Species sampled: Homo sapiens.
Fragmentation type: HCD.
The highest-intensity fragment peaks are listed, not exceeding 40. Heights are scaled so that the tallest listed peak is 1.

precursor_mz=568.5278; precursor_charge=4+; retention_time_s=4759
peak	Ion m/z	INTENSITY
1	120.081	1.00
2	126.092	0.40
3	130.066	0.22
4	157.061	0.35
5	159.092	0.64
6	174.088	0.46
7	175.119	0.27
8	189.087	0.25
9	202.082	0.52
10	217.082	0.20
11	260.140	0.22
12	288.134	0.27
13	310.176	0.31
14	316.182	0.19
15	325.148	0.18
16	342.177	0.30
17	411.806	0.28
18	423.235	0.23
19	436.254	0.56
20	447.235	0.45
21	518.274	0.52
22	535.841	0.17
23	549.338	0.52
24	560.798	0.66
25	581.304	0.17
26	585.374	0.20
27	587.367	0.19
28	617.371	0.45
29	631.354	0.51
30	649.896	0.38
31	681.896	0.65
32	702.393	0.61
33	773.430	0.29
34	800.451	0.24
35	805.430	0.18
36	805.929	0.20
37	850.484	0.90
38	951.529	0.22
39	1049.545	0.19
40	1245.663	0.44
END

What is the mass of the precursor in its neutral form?
2270.082 Da. Working: subtract the proton mass 1.00728 from the m/z, then multiply by 4.

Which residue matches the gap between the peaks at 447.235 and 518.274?
With a residue mass of 71.037, alanine (A) matches the gap of 71.039.

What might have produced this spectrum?
NSEEAMNLHPVEFAALAHYK (0.99)

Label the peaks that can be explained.
imm. F (120.081), a2 (174.088), b2 (202.082), y2 (310.176), y5^2 (316.182), y3 (447.235), y4 (518.274), y5 (631.354), y6 (702.393), y7 (773.430), y14^2 (805.430), y14^2 M+1 (805.929), y9 (1049.545), y11 (1245.663)

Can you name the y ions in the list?
y2, y3, y4, y5, y6, y7, y9, y11 and y14.

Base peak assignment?
At m/z 120.081 the ion is imm. F, which denotes the immonium ion of phenylalanine.

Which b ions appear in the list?
b2.